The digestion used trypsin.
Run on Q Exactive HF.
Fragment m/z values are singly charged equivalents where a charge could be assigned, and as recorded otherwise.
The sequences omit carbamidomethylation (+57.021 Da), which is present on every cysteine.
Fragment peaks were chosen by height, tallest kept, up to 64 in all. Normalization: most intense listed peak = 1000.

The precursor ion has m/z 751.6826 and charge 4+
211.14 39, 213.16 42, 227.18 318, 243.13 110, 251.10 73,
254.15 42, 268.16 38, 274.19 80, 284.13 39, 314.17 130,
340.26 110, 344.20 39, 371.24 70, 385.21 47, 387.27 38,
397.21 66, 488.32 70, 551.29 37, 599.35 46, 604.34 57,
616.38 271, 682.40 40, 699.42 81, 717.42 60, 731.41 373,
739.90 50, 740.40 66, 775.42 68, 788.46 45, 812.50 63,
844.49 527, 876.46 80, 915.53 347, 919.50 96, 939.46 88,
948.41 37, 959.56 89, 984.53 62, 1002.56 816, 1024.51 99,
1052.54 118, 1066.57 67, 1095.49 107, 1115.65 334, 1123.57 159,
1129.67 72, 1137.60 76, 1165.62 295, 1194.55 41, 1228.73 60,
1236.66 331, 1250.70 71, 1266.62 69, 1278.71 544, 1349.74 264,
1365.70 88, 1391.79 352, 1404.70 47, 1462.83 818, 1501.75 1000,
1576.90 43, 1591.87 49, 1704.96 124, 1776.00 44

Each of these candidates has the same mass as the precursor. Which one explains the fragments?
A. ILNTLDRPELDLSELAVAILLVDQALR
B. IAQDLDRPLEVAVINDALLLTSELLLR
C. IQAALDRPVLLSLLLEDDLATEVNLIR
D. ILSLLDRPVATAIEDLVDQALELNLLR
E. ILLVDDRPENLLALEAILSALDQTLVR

Choose E, ILLVDDRPENLLALEAILSALDQTLVR.

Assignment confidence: 99%
Ion assignments: 213.16 int(LV), 227.18 b2, 243.13 int(LE), 274.19 y2, 314.17 int(ALE), 340.26 b3, 385.21 int(ALEA), 387.27 y3, 488.32 y4, 599.35 y5-NH3, 616.38 y5, 731.41 y6, 788.46 b14²⁺, 844.49 y7, 915.53 y8, 1002.56 y9, 1115.65 y10, 1165.62 b10, 1228.73 y11, 1278.71 b11, 1391.79 b12, 1462.83 b13, 1704.96 b15, 1776.00 b16